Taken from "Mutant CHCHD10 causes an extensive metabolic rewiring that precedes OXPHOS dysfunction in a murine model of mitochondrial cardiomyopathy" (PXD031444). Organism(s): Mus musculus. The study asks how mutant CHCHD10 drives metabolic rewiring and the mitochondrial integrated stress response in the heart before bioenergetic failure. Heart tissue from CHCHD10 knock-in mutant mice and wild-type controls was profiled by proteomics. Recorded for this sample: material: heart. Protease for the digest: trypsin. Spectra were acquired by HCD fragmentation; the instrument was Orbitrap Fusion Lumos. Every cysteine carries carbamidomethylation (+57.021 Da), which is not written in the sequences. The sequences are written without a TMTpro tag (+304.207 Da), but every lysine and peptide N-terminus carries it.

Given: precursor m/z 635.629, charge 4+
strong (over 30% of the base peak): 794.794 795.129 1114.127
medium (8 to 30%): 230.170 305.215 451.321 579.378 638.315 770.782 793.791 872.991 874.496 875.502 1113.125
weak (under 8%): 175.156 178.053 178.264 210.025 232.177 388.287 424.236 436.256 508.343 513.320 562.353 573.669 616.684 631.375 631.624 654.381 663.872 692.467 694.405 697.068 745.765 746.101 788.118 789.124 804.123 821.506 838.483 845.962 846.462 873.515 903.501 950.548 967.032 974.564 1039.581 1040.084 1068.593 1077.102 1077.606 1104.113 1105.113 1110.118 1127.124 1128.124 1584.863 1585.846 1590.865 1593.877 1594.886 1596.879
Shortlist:
1. MSDSKKEELQK (90%)
Modified residues: only the fixed ones
Molecular formula: C86[13C]28H195N19[15N]8O33S
Explained intensity: 14%
Bonds covered: 7 of 10
Labelled peaks: tag ion (305.215), b(1) (436.256), y(1) (451.321), y(2)-NH3 (562.353), b(7)+++ (573.669), y(2) (579.378), b(8)+++ (616.684), prec-NH3++++ (631.375), prec-NH3++++ isotope (631.624), b(3) (638.315), b(9)+++ (654.381), y(3) (692.467), b(10)+++ (697.068), y(4) (821.506), y(5) (950.548)